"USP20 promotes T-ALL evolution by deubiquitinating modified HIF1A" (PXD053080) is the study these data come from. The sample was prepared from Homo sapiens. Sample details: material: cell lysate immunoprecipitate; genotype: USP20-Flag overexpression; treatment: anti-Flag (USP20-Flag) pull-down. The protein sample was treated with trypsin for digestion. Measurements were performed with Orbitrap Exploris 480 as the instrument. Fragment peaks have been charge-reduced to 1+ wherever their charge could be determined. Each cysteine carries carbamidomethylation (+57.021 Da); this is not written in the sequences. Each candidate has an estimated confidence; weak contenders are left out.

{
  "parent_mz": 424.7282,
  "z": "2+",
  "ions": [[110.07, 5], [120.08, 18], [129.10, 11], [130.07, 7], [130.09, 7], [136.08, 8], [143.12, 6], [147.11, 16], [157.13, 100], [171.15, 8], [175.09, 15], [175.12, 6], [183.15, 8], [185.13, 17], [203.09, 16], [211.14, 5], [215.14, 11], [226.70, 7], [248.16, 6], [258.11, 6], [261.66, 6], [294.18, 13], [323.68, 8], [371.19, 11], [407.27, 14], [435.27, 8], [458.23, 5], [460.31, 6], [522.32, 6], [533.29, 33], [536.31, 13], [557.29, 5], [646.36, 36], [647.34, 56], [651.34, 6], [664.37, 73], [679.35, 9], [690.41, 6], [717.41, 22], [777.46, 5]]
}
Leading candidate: MAIGMGIR
Match probability: 90%
Also possible: SPQELFK (confidence 10%)
PTMs: none
Elemental formula: C35H65N11O9S2
Error: +1.2 ppm
Intensity explained: 15%
Cleavages seen: 4 of 7
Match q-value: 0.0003
Neutral mass: 847.442 Da
Cleavage: one end was not made by the enzyme
Fragment matches, assuming the first: 175.09 is a2, 175.12 is y1, 203.09 is b2, 533.29 is y5, 717.41 is y7